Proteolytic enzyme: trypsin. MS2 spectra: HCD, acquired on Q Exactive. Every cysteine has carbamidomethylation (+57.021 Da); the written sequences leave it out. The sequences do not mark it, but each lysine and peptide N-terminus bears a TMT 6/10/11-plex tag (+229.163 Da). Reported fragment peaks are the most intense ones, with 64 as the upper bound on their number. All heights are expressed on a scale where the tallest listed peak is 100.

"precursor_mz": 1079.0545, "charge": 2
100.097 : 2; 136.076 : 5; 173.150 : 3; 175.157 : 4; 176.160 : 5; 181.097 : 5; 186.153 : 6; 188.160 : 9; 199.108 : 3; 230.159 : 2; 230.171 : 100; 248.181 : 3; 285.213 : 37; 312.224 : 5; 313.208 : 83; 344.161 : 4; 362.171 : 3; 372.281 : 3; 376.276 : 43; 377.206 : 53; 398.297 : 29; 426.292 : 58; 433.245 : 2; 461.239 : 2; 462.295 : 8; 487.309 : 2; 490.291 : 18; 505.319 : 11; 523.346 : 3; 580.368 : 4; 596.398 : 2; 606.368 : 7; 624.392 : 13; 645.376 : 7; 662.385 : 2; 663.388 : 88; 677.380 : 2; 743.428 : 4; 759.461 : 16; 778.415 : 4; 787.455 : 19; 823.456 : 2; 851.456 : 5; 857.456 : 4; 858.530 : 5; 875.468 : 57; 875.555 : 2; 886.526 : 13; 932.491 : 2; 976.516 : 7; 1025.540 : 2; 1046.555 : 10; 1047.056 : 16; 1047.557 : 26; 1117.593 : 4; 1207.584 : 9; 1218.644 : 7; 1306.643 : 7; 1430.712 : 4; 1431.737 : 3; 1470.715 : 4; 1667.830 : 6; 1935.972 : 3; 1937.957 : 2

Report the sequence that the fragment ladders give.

For precursor m/z 1079.0545 and charge 2+: neutral mass 2156.094 Da.

From the C-terminus, the y series, with water plus one proton (19.018) as its origin:
y1 376.276: +357.258 = K(+229.16)
y2 505.319: +129.043 = E
y3 606.368: +101.049 = T
y4 663.388: +57.020 = G
y5 778.415: +115.027 = D
y6 875.468: +97.053 = P
y7 976.516: +101.048 = T
y8 1047.557: +71.041 = A
y9 1207.584: +160.027 = C(+57.02)
y10 1306.643: +99.059 = V
From the last y ion to the whole peptide (MH+): 850.46 = a stretch that the mass alone does not identify

Reading the b ions from the N-terminus, with a proton (1.007) as the start:
b1 377.206: +376.199 = M(+15.99) with the terminal +229.16
b2 490.291: +113.085 = L/I
b(n) 851.456: +361.165 = a stretch that the mass alone does not identify

Together the steps give M(+15.99)L<gap 361.165>VCATPDGTEK, with each open stretch written as its mass. L is written for L/I.

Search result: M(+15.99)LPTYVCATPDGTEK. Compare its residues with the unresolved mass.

361.165 = PTY (calculated 361.164)
Total: 2156.090 Da calculated, 2156.094 Da from the precursor.

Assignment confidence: high
Interpreted peaks:
230.171	cleaved tag
663.388	y4
426.292	b2-CH4SO
875.468	y6
377.206	b1
376.276	y1
1047.557	y8
787.455	b5-CH4SO
490.291	b2
1047.056	precursor-CH4SO²⁺
624.392	b4-CH4SO
886.526	b6-CH4SO
505.319	y2
1046.555	b7-CH4SO
1207.584	y9
462.295	a2
1218.644	b9-CH4SO
606.368	y3
976.516	y7
645.376	y4-H2O
1306.643	y10
1667.830	y13
136.076	immonium Y
181.097	int. PT-H2O
851.456	b5
1430.712	b11-CH4SO
1117.593	b8-CH4SO
857.456	y6-H2O
778.415	y5
344.161	int. PTY-H2O
362.171	int. PTY
199.108	int. PT
523.346	b3-CH4SO
461.239	int. PTYV
487.309	y2-H2O
823.456	a5